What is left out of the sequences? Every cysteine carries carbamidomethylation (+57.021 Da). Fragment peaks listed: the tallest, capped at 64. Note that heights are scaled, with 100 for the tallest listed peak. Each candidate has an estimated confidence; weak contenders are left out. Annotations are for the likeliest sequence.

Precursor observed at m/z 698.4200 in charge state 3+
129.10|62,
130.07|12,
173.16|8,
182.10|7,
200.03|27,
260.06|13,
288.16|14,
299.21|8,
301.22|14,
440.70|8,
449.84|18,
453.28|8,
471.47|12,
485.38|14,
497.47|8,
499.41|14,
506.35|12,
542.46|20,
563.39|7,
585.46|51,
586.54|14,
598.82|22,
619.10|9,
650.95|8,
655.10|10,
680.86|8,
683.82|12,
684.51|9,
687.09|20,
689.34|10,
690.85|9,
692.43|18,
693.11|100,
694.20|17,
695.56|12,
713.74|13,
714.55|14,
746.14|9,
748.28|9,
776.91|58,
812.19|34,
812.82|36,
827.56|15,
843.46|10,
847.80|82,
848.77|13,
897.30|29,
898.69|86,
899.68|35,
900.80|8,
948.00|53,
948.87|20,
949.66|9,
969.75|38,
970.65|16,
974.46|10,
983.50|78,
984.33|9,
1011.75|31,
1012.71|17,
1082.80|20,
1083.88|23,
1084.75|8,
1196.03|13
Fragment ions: b3 301.22, b10(2+) or y8(2+) 449.84, b5-H2O 453.28, b5 471.47, y9(2+) 485.38, b11-H2O(2+) 497.47, y14(3+) 499.41, b11(2+) 506.35, b6 542.46, y5 585.46, y5+i 586.54, y13(2+) or b15(2+) 690.85, y6-H2O 695.56, y6 713.74, b8 714.55, b16-H2O(2+) 746.14, y14(2+) 748.28, y15(2+) 776.91, y16(2+) 812.19, b9 827.56, y17(2+) 847.80, y18(2+) 897.30, y8 898.69, y8+i 899.68, y19(2+) 948.00, y9 969.75, y9+i 970.65, y20(2+) 983.50, b11 1011.75, b11+i 1012.71, y10 1082.80
Assignment: KATVAAGDLALIAGQKPVITR
Confidence: 0.99
PTMs: none
Share of listed intensity explained: 60%
Backbone bonds with an ion: 14 of 20
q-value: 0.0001
From protein: Large ribosomal subunit protein uL5 (rplE, A0A1S1P4W9)
Organism: Methylorubrum extorquens
Observed mass: 2092.238 Da
Stretches of unproven order: A10-L11, G14-Q15, P17-R21

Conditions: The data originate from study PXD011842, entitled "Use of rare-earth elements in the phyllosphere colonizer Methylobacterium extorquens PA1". The sample comes from Methylorubrum extorquens PA1. Experimental condition: strain: PA1; material: bacterial cells. The protein sample was treated with trypsin for digestion. Instrument: Orbitrap Fusion (fragmentation by HCD). Fragments were measured at unit resolution, so match them within 0.5 m/z.